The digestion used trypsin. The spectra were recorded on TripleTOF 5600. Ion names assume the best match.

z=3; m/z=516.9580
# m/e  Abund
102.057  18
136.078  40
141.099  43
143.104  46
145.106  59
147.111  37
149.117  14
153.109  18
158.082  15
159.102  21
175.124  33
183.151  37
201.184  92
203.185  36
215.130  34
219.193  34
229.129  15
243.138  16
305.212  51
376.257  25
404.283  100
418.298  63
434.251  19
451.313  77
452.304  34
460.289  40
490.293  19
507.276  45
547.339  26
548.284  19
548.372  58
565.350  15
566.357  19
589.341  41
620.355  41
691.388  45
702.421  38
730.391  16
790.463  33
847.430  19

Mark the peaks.
- 460.289: y4+
- 589.341: y5+
- 702.421: y6+
- 418.298: b1+
- 547.339: b2+
- 847.430: b5+
- 229.129: y2-NH3+
- 102.057: Imm-E
- 305.212: intact tag

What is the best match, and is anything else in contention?
(+304.21)-LENGEIETIAR
P(correct): 99%